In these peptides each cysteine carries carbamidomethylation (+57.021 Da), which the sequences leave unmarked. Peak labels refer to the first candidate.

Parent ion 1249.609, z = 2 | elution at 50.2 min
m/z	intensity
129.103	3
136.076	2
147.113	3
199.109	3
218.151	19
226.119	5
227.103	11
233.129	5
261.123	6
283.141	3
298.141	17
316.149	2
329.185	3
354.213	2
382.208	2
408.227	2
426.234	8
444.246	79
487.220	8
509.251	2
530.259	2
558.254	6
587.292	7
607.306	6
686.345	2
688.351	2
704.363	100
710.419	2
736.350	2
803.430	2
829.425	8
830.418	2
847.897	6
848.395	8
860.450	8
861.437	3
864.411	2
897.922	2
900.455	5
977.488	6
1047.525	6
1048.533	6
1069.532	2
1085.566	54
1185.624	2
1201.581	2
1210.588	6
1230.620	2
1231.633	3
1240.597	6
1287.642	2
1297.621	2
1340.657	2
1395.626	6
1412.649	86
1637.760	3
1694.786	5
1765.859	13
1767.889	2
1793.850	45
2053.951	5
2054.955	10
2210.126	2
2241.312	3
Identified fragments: y1 +K at 147.113, y2 +A at 218.151, y4 +PE at 444.246, y5 +Y at 607.306, y6 +P at 704.363, y7 +V at 803.430, y8 +G at 860.450, y10 +PQ at 1085.566, b5 at 587.292, b7 +LE at 829.425, b8 +A at 900.455, b9 +F at 1047.525, b10 +Y at 1210.588, b11 +S at 1297.621, b12 +D at 1412.649, b14 +PQ at 1637.760, b15 +G at 1694.786, b15++ at 847.897, b16 +V at 1793.850, b18 +PY at 2053.951, y1-H2O at 129.103, y3-H2O at 329.185, y4-H2O at 426.234, y6-H2O at 686.345, b12-NH3 at 1395.626, a16 at 1765.859, p-NH3++ at 1240.597, int. PE-CO at 199.109, int. PQ at 226.119, int. PE at 227.103, int. PY-CO at 233.129, int. PY at 261.123, int. PQG at 283.141, int. PEA at 298.141, int. PQGV at 382.208, int. PYPE at 487.220, int. PYPEA at 558.254, immonium Y at 136.076, b15++ iso1 at 848.395, b9 iso1 at 1048.533, b18 iso1 at 2054.955
Best candidate: RGPFELEAFYSDPQGVPYPEAK via the M+1 peak (strong)
Modifications: none
Formula: C116H165N27O35
Explained intensity: 92%
Bond coverage: 14 of 21
From protein: Heat shock protein 105 kDa (HSPH1, Q92598)
Organism: Homo sapiens

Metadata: Species sampled: Homo sapiens. enzyme=trypsin. How were the ions fragmented? By HCD.